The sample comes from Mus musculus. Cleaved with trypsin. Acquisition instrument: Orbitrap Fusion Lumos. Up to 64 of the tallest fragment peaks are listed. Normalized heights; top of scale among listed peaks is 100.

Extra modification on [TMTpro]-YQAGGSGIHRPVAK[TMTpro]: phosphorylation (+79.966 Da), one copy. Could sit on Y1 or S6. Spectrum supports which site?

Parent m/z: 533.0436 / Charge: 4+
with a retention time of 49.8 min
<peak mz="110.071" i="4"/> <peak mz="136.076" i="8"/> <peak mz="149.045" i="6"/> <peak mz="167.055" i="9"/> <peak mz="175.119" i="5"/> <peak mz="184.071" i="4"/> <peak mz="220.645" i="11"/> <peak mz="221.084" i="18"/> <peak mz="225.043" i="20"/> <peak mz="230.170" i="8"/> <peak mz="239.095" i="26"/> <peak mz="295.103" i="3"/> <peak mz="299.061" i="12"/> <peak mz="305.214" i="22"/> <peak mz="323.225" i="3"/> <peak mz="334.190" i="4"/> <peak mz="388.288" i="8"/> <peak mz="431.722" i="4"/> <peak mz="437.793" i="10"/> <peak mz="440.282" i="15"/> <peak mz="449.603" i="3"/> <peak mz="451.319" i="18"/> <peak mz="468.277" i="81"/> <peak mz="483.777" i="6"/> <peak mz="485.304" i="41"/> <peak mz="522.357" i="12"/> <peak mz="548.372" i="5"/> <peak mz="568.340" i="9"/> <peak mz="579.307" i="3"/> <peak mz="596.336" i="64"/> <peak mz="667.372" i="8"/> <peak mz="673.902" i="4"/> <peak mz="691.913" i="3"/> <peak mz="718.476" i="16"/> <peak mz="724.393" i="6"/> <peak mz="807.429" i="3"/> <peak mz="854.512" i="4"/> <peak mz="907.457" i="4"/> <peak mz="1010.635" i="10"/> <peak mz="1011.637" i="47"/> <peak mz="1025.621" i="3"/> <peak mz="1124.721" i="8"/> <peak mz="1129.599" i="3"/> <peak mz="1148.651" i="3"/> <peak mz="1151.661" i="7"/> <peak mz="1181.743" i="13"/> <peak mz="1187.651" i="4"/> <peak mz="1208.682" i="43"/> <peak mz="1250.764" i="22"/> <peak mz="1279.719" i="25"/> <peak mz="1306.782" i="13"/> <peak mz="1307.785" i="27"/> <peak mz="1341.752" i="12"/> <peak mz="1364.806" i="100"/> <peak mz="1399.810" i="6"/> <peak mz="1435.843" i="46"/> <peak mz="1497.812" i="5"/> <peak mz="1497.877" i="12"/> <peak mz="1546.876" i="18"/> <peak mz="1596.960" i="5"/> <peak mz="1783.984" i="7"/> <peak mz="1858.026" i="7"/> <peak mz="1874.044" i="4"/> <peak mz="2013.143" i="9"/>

b1 at 468.277, b2 at 596.336 and b3 at 667.372 will fit S6 but will not fit Y1. Modified at S6: [TMTpro]-YQAGGS[Phospho]GIHRPVAK[TMTpro].

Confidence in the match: near certain
Annotation: y1 at 451.319; y2 at 522.357; y4 at 718.476; y5^2 at 437.793; y6 at 1011.637; y7 at 1124.721; y8 at 1181.743; b1 at 468.277; b2 at 596.336; b3 at 667.372; b4 at 724.393; y9-H3PO4 at 1250.764; y10-H3PO4 at 1307.785; y11-H3PO4 at 1364.806; y12-H3PO4 at 1435.843; b2-NH3 at 579.307; b7-H3PO4 at 907.457; a1 at 440.282; a2 at 568.340; Imm-H at 110.071; Imm-Y at 136.076; whole tag at 305.214